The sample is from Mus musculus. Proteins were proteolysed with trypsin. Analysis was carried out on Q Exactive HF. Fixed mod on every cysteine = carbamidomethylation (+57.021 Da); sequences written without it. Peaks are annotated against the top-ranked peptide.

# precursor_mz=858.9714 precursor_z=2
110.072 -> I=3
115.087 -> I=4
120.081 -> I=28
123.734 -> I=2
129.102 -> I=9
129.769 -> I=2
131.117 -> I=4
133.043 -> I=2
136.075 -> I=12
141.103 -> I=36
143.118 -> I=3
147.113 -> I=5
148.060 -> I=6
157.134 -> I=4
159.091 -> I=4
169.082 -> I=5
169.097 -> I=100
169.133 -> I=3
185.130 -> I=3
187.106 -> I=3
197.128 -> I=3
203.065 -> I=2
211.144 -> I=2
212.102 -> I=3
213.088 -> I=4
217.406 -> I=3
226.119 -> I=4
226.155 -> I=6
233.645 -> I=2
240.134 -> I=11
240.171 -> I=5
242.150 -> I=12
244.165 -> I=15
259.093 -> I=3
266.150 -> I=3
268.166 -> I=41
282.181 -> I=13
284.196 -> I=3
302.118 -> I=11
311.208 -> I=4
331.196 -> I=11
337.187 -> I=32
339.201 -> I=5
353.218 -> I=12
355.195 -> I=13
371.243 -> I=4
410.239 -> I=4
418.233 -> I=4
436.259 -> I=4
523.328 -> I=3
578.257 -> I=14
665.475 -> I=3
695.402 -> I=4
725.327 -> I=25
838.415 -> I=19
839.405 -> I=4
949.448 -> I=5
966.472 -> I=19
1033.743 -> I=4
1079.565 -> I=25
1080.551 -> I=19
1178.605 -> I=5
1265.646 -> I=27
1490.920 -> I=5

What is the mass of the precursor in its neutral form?
With 1.00728 as the proton mass, (m/z − 1.00728) × 2 = 1715.928 Da.

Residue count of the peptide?
Residues: 16.

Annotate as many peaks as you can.
268.166 → int PAV
120.081 → immonium F
1265.646 → y11
725.327 → y6
1079.565 → y9
838.415 → y7
966.472 → y8
244.165 → y2
578.257 → y5
355.195 → int PAVS
282.181 → b3
353.218 → b4
240.134 → int APA
331.196 → y3
129.102 → y1-H2O
226.155 → y2-H2O
1178.605 → y10
949.448 → y8-NH3
147.113 → y1
339.201 → int APAV
157.134 → a2
418.233 → y4
185.130 → b2
133.043 → immonium C(cam)

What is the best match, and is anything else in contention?
LAPAVSVLQLFCSSPK (high)

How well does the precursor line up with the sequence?
The calculated value is m/z 858.9713, and the resulting error is +0.1 ppm.